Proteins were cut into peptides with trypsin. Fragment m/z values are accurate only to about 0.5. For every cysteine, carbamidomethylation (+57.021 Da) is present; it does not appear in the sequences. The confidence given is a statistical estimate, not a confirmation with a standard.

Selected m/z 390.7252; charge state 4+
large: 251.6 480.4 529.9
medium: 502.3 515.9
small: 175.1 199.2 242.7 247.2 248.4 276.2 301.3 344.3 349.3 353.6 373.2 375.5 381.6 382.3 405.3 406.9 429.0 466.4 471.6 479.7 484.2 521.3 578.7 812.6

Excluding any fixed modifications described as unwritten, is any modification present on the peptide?
None to report.

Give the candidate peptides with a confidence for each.
KLDKEVVFVPETR
Conf.: firm
Next best: none

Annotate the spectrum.
m/z 251.6: y4++
m/z 276.2: y2
m/z 405.3: y3
m/z 406.9: b7++
m/z 480.4: b8++
m/z 484.2: y4-H2O
m/z 502.3: y4
m/z 529.9: b9++
m/z 812.6: b7

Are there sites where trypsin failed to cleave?
Yes, 2: after K1 and K4.

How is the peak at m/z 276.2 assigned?
The identity of the m/z 276.2 peak is y2: the last 2 residues (TR), charge 1+.

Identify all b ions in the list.
b7, b8 and b9.

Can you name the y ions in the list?
y2, y3 and y4.